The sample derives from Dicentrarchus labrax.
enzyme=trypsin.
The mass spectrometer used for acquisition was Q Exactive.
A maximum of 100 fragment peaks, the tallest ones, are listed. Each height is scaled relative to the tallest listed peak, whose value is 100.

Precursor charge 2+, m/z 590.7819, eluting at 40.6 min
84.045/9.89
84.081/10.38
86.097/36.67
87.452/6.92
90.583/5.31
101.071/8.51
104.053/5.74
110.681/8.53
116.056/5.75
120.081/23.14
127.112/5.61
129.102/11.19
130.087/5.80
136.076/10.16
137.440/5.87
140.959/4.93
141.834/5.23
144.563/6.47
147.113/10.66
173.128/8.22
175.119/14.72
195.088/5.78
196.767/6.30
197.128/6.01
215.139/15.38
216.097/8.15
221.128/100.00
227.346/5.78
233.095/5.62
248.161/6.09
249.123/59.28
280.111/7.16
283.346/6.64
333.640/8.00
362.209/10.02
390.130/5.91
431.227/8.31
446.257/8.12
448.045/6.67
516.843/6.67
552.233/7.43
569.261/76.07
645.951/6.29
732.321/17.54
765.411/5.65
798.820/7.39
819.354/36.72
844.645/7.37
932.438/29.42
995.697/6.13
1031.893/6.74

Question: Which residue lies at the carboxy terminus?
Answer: Arginine, symbol R.

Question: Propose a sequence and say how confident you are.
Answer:
1. TFLSYPHC(cam)R, 0.99

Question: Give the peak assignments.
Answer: 175.119 y1; 569.261 y4; 732.321 y5; 819.354 y6; 932.438 y7; 249.123 b2; 362.209 b3; 552.233 y4-NH3; 431.227 b4-H2O; 221.128 a2; 86.097 L/I immonium; 120.081 F immonium; 136.076 Y immonium

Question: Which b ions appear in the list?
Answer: b2 and b3.

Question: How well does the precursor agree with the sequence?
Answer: That is an error of -0.2 ppm, since the calculated m/z is 590.7820.